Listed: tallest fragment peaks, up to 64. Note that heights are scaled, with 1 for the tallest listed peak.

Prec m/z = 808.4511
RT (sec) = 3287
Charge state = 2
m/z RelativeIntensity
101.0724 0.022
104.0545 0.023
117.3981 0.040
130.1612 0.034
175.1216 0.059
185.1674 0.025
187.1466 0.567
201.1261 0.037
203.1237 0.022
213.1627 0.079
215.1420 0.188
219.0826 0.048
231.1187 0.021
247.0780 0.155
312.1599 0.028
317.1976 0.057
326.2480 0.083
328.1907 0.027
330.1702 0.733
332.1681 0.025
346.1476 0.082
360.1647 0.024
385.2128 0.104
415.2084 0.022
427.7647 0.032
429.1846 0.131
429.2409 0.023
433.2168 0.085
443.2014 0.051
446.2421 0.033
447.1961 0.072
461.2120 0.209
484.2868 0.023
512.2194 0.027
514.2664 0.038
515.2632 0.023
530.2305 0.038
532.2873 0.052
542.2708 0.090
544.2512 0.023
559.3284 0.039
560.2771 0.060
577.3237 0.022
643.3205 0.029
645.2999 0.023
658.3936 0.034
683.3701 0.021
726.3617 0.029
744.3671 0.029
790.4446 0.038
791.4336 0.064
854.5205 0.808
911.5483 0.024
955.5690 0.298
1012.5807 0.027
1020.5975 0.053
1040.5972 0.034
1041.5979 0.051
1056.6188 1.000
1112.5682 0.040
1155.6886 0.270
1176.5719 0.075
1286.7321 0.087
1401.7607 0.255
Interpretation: TIDMVTTPVVLEAAR 99%
PTMs: none | Bonds covered: 11 of 14 | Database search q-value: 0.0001 | Precursor neutral mass: 1614.888 Da
Fragment matches: 175.1216 -> y(1), 317.1976 -> y(3), 446.2421 -> y(4), 559.3284 -> y(5), 658.3936 -> y(6), 854.5205 -> y(8), 427.7647 -> y(8)++, 955.5690 -> y(9), 1056.6188 -> y(10), 1155.6886 -> y(11), 1286.7321 -> y(12), 1401.7607 -> y(13), 215.1420 -> b(2), 330.1702 -> b(3), 461.2120 -> b(4), 560.2771 -> b(5), 312.1599 -> b(3)-H2O, 443.2014 -> b(4)-H2O, 542.2708 -> b(5)-H2O, 643.3205 -> b(6)-H2O, 744.3671 -> b(7)-H2O, 187.1466 -> a(2), 433.2168 -> a(4), 532.2873 -> a(5), 185.1674 -> int(VL-CO), 201.1261 -> int(VT), 203.1237 -> int(MV-CO), 213.1627 -> int(VL), 219.0826 -> int(DM-CO), 231.1187 -> int(MV), 247.0780 -> int(DM), 332.1681 -> int(MVT), 346.1476 -> int(DMV), 360.1647 -> int(IDM), 385.2128 -> int(LEAA), 447.1961 -> int(DMVT), 104.0545 -> M immonium

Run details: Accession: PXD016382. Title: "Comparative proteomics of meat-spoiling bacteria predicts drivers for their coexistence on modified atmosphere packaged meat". Sample details: material: bacterial cells; medium: meat simulation medium; time: exponential growth phase. The protease used was trypsin. Acquisition: HCD on Q Exactive HF-X.